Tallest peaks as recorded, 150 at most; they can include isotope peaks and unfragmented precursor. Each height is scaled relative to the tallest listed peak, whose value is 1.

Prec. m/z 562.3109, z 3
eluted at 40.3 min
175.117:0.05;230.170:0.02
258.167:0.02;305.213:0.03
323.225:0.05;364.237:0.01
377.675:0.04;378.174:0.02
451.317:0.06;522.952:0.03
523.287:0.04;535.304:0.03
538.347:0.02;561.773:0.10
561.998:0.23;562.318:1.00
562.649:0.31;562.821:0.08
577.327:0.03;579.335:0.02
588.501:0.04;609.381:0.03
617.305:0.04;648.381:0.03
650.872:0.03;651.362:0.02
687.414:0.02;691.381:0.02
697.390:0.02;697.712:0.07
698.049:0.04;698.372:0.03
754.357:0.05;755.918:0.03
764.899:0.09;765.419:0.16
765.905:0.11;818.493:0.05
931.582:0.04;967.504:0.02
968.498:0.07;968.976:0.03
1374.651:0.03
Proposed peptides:
1) [TMTpro]-TEIVALHAQQDR, confident
Modifications: a TMTpro tag on the N-terminus
Chemical formula: C66[13C]7H122N20[15N]2O23
Intensity explained: 52%
From protein: Mitochondrial calcium uniporter regulator 1 (MCUR1, Q96AQ8)
Protein positions: 298-309
Protein's organism: Homo sapiens
Observed mass: 1683.911 Da
Stretches of unproven order: T1-E2, V4-A5, A8-D11
Marked peaks: y1 175.12 | cleaved tag 305.21 | y6^2 377.68 | y6^2 M+1 378.17 | b2 535.30 | parent^3 562.32 | parent^3 M+1 562.65 | y5 617.31 | b3 648.38 | y6 754.36 | b11^2 755.92 | b5 818.49 | b6 931.58

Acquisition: The study covers Homo sapiens and Bos taurus. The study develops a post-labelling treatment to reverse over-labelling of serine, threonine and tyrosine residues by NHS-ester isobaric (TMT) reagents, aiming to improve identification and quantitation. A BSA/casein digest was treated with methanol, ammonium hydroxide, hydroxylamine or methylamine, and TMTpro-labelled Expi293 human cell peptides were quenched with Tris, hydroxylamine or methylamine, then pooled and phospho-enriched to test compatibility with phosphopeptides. Sample conditions: strain: Expi293; material: cell line tryptic peptides; treatment: Tris quench. The sample was digested using trypsin. Spectra were acquired by HCD fragmentation; the instrument was Orbitrap Ascend.